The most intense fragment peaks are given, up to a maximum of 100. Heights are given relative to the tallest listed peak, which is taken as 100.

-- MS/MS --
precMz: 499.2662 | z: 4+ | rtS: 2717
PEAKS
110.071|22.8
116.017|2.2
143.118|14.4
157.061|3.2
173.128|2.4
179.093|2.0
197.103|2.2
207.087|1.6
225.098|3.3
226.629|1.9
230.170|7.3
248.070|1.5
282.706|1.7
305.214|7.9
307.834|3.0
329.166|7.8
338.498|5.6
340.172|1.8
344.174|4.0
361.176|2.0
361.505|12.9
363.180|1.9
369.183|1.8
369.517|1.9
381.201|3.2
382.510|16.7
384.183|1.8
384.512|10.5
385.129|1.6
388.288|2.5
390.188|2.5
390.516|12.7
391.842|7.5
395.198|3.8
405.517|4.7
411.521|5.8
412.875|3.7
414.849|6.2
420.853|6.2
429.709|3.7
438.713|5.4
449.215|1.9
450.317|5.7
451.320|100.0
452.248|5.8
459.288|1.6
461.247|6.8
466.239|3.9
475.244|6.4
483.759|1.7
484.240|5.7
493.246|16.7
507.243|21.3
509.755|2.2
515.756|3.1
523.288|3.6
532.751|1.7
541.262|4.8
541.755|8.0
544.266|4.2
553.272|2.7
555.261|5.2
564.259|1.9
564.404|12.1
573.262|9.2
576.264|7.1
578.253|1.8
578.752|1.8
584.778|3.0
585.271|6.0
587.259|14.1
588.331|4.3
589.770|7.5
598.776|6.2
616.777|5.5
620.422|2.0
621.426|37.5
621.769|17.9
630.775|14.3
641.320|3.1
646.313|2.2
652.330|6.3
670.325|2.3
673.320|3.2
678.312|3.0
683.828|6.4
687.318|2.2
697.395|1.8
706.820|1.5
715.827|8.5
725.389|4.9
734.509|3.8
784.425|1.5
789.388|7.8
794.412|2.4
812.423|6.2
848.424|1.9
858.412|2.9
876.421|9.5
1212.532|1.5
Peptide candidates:
1) (+304.21)-M(+15.99)AEHSHC(+57.02)SLGIK(+304.21)	99%
PTMs: a TMTpro tag on the N-terminus, oxidation on M1, carbamidomethylation on C7 and a TMTpro tag on K12
Formula: C72[13C]14H142N20[15N]4O25S2
Calculated monoisotopic mass: 1993.0370 Da
Precursor mass error: -0.7 ppm
Bond coverage: 11 of 11
Organism: Mus musculus
Observed mass: 1993.036 Da
Residues whose order the peaks leave open: none
Assigned peaks: imm H 110.071 | internal-HS-CO 197.103 | internal-HS-H2O 207.087 | internal-HS 225.098 | internal-C(+57.02)S 248.070 | y2²⁺ 282.706 | tag ion 305.214 | b6³⁺ 338.498 | internal-SHC(+57.02) 385.129 | b7³⁺ 391.842 | b4²⁺ 395.198 | b8³⁺ 420.853 | b5-H2O²⁺ 429.709 | b5²⁺ 438.713 | y1 451.320 | b1 452.248 | b2-CH4SO 459.288 | b6²⁺ 507.243 | b2 523.288 | y2 564.404 | b7-H2O²⁺ 578.253 | b7-H2O²⁺ M+1 578.752 | b7²⁺ 587.259 | b3-CH4SO 588.331 | y3 621.426 | b8-H2O²⁺ 621.769 | b8²⁺ 630.775 | b3 652.330 | b9-H2O²⁺ 678.312 | b9²⁺ 687.318 | b10-H2O²⁺ 706.820 | b10²⁺ 715.827 | b4-CH4SO 725.389 | y4 734.509 | b4 789.388 | b5-CH4SO 812.423 | a5 848.424 | b5-H2O 858.412 | b5 876.421

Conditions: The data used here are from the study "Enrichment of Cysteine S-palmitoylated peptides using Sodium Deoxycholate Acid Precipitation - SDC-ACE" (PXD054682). The study's record names Acyrthosiphon pisum and Mus musculus. The sample: material: tissue membrane protein fraction (pooled TMT mix of six tissues); tmt channels: kidney, heart, brain, liver, brown adipose tissue, white adipose tissue (2 replicates each), tissue mixture; extract: SDC-ACE enriched de-palmitoylated peptides; method: TMTpro labelling, high pH RP fractionation, Orbitrap Exploris 480, HCD; fraction: high pH fraction 05. Digestion protease: trypsin. Fragmentation by HCD.